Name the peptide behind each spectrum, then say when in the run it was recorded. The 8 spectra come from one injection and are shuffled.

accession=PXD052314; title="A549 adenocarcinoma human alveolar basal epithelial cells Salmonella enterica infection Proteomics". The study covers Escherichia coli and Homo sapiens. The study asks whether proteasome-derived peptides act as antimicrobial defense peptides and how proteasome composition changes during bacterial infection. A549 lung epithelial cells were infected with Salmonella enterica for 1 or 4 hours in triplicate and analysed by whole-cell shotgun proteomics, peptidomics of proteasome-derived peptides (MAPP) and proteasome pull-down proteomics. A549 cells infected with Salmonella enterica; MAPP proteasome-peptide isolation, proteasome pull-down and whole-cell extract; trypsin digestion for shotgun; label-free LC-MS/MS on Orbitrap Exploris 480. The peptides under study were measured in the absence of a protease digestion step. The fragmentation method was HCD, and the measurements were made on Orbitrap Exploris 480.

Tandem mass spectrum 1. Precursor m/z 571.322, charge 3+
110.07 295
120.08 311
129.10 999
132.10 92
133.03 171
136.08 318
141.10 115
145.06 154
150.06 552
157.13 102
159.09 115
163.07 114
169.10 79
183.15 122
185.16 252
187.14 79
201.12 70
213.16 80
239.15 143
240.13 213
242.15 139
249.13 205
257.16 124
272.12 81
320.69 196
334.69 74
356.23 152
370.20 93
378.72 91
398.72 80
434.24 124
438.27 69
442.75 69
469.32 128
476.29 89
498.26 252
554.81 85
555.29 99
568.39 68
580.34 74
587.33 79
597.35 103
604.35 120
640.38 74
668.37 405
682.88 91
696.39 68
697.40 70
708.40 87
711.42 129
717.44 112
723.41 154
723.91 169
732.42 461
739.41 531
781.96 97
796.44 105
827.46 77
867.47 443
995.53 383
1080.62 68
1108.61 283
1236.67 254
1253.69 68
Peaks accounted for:
- 150.06: y1
- 249.13: y2
- 476.29: y4
- 604.35: y5
- 717.44: y6
- 169.10: b2
- 555.29: b5
- 668.37: b6
- 334.69: b6^2+
- 739.41: b7
- 867.47: b8
- 434.24: b8^2+
- 995.53: b9
- 498.26: b9^2+
- 1108.61: b10
- 554.81: b10^2+
- 1236.67: b11
- 682.88: b12^2+
- 732.42: b13^2+
- 781.96: b14^2+
- 587.33: y5-17
- 723.41: b13-18^2+
- 723.91: b13-17^2+
- 141.10: a2
- 242.15: a3
- 640.38: a6
- 711.42: a7
- 1080.62: a10
- 257.16: QK internal
- 356.23: QKV internal
- 469.32: IQKV internal
Candidates:
* APTRELAQQIQKVVM (99%)
tR = 57.6 min

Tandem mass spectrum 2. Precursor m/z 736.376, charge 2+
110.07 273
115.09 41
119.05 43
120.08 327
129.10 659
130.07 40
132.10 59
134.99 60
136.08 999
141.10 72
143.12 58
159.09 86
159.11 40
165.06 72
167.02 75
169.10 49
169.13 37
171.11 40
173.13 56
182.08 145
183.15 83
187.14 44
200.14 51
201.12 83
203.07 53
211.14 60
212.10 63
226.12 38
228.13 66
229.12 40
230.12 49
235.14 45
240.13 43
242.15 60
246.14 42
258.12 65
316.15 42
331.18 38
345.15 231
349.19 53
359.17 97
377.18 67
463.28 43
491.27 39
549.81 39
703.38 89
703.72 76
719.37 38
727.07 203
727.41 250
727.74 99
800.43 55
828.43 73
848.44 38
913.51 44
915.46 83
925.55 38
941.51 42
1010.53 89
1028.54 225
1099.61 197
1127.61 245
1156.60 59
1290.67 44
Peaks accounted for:
- 182.08: y1
- 345.15: y2
- 800.43: y6
- 915.46: y7
- 1156.60: y9
- 203.07: b2
- 316.15: b3
- 828.43: b7
- 941.51: b8
- 1028.54: b9
- 1127.61: b10
- 1290.67: b11
- 1010.53: b9-18
- 913.51: a8
- 1099.61: a10
- 136.08: imm. Y
Candidates:
* SDLQLDRISVYY (99%)
tR = 67.6 min

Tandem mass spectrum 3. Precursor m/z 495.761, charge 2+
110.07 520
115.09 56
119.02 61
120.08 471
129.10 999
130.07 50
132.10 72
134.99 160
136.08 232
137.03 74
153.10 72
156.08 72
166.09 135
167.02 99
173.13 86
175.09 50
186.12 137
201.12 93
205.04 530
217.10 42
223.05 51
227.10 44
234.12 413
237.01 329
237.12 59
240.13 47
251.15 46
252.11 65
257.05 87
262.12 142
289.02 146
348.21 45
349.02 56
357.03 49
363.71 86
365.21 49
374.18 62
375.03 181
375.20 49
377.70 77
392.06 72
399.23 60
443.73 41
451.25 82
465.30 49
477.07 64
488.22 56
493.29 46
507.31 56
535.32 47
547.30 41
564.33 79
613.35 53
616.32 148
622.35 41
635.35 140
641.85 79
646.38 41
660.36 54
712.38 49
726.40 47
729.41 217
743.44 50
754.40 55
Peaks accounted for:
- 166.09: y1
- 237.12: y2
- 374.18: y3
- 488.22: y4
- 616.32: y5
- 729.41: y6
- 365.21: y6^2+
- 262.12: b2
- 375.20: b3
- 754.40: b6
- 377.70: b6^2+
- 712.38: y6-17
- 234.12: a2
- 726.40: a6
- 493.29: IKNH internal
- 110.07: imm. H
- 120.08: imm. F
Candidates:
* NFIKNHAF (99%)
tR = 35.6 min

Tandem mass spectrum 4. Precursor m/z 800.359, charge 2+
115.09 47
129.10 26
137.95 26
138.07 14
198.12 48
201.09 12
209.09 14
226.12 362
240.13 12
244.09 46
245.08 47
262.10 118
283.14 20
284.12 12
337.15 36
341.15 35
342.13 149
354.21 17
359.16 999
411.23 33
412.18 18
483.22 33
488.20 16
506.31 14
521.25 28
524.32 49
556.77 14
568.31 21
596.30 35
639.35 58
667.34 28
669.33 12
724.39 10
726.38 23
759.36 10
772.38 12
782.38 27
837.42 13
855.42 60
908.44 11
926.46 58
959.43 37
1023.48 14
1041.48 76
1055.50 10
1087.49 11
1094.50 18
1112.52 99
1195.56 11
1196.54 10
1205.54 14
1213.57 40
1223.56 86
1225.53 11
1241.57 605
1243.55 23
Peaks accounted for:
- 262.10: y2
- 359.16: y3
- 488.20: y4
- 283.14: b3
- 411.23: b4
- 524.32: b5
- 639.35: b6
- 726.38: b7
- 855.42: b8
- 926.46: b9
- 1041.48: b10
- 521.25: b10^2+
- 1112.52: b11
- 556.77: b11^2+
- 1241.57: b12
- 244.09: y2-18
- 245.08: y2-17
- 341.15: y3-18
- 342.13: y3-17
- 506.31: b5-18
- 837.42: b8-18
- 908.44: b9-18
- 1023.48: b10-18
- 1094.50: b11-18
- 1223.56: b12-18
- 1213.57: a12
- 198.12: PQ-28 internal
- 201.09: EA internal
- 226.12: PQ internal
- 354.21: PQK internal
Candidates:
* GPQKLDSEADAEPQD (99%)
tR = 24.8 min

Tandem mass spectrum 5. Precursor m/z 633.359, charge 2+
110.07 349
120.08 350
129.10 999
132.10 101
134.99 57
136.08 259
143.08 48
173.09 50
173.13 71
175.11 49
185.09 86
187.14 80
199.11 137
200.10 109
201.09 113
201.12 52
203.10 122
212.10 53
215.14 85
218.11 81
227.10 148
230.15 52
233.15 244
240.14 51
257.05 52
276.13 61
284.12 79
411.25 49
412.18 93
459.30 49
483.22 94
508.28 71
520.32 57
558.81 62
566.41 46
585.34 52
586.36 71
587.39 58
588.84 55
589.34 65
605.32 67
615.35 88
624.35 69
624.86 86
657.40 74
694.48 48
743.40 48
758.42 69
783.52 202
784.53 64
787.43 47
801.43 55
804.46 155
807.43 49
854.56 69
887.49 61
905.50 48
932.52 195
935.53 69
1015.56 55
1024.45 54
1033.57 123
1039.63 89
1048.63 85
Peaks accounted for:
- 132.10: y1
- 233.15: y2
- 230.15: b2
- 586.36: b5
- 657.40: b6
- 804.46: b7
- 932.52: b8
- 1033.57: b9
- 215.14: y2-18
- 787.43: b7-17
- 1015.56: b9-18
- 508.28: b9-18^2+
- 558.81: b10-18^2+
- 624.35: precursor-18^2+
- 120.08: imm. F
- 624.86: precursor-18^2+ isotope
Candidates:
* KTKVEAFQTTI (99%)
tR = 39.7 min

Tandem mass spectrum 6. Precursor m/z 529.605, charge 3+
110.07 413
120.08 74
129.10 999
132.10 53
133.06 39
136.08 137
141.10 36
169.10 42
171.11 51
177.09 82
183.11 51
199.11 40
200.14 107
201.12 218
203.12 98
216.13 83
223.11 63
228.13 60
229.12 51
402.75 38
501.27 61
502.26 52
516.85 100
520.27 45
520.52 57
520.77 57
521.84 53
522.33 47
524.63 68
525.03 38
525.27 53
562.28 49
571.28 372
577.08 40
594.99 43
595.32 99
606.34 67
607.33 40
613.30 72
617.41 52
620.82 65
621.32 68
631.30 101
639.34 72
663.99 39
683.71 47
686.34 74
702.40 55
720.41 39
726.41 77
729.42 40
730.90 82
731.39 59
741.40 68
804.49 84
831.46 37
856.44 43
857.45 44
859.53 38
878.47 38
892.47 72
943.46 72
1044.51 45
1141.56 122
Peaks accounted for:
- 613.30: y5
- 741.40: y6
- 856.44: y7
- 943.46: y8
- 1044.51: y9
- 1141.56: y10
- 571.28: y10^2+
- 620.82: y11^2+
- 686.34: y12^2+
- 216.13: b2
- 562.28: y10-18^2+
- 199.11: b2-17
- 120.08: imm. F
- 136.08: imm. Y
- 621.32: y11^2+ isotope
Candidates:
* SKMVPTSDKGRFYA (99%)
tR = 30.6 min

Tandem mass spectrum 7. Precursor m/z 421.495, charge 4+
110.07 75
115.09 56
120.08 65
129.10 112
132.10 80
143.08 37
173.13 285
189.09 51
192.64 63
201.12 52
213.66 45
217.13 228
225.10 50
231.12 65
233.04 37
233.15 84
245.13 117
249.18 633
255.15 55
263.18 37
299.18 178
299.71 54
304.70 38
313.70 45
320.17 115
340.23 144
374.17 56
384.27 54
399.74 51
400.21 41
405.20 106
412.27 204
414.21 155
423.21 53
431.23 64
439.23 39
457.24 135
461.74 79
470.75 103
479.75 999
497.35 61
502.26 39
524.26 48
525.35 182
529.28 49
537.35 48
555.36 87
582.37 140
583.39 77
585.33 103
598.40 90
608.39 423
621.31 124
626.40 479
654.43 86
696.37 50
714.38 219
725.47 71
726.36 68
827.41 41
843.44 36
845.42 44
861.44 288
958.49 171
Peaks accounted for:
- 132.10: y1
- 233.15: y2
- 457.24: y4
- 585.33: y5
- 714.38: y6
- 861.44: y7
- 431.23: y7^2+
- 958.49: y8
- 479.75: y8^2+
- 320.17: y8^3+
- 529.28: y9^2+
- 143.08: b2
- 299.18: b3
- 412.27: b4
- 525.35: b5
- 263.18: b5^2+
- 626.40: b6
- 313.70: b6^2+
- 725.47: b7
- 439.23: y4-18
- 696.37: y6-18
- 843.44: y7-18
- 470.75: y8-18^2+
- 608.39: b6-18
- 304.70: b6-18^2+
- 115.09: a2
- 384.27: a4
- 497.35: a5
- 598.40: a6
- 173.13: TV-28 internal
- 189.09: ST internal
- 201.12: TV internal
- 217.13: PF-28 internal
- 225.10: HS internal
- 245.13: PF internal
- 374.17: PFE internal
- 502.26: PFEK internal
- 726.36: PFEKHS internal
- 110.07: imm. H
- 120.08: imm. F
Candidates:
* AARLLTVPFEKHSTL (99%)
tR = 52.1 min

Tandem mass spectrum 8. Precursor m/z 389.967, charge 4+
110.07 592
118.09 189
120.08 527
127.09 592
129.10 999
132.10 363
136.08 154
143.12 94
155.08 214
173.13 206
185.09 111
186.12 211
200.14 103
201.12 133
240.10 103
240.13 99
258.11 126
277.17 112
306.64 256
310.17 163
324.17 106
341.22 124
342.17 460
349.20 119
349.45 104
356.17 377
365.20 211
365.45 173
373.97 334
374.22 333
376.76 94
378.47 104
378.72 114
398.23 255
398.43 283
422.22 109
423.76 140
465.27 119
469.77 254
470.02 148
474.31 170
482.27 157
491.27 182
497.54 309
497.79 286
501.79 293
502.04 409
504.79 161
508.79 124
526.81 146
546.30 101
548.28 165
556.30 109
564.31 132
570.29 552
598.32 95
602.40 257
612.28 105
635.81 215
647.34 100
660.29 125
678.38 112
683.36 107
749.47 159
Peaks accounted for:
- 118.09: y1
- 474.31: y4
- 602.40: y5
- 749.47: y6
- 423.76: y7^2+
- 612.28: b5
- 306.64: b5^2+
- 356.17: b6^2+
- 647.34: b6-64
- 373.97: precursor-64^4+
- 110.07: imm. H
- 120.08: imm. F
- 374.22: precursor-64^4+ isotope
Candidates:
* HRGM[Oxidation]NVPFKRLSV (99%)
tR = 32.1 min